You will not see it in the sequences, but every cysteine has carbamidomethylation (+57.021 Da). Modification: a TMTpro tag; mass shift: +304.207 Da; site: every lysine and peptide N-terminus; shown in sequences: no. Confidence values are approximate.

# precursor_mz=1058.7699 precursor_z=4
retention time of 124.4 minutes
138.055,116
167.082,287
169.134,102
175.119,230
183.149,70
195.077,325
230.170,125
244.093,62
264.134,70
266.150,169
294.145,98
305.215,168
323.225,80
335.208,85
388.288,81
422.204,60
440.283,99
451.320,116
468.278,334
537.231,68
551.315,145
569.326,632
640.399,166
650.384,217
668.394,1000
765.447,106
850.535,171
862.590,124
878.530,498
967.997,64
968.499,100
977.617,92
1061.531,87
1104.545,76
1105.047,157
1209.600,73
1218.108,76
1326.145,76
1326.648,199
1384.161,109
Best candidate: YTVPLPS[Phospho]PVQDSENLSGESGTFYEGTDDKVRR (fairly confident, 90%)
Molecular formula: C169[13C]14H286N43[15N]4O65P
Monoisotopic mass: 4231.0608 Da
Mass error: -2.4 ppm
Protein's organism: Homo sapiens
Stretches of unproven order: P6-D11, S12-E13, N14-L15, S16-E18, S19-D27, K29-R31
Fragment assignments: 668.394 b3; 569.326 b2; 878.530 b5; 468.278 b1; 175.119 y1; 650.384 b3-H2O; 1326.648 y21^2 13C; 850.535 a5; 305.215 cleaved tag; 640.399 a3; 1105.047 y17^2 13C; 551.315 b2-H2O; 862.590 y4; 765.447 b4; 968.499 y14^2 13C; 440.283 a1; 977.617 y5; 1104.545 y17^2; 1218.108 y19^2; 1326.145 y21^2; 1209.600 y19-NH3^2; 967.997 y14^2; 244.093 int(QD)

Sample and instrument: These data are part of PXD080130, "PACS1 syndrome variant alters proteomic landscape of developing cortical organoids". The biological source of the sample is Homo sapiens. Recorded for this sample: material: cortical organoids. The protease used was trypsin. Fragmentation was carried out by HCD, with Orbitrap Fusion Lumos as the instrument.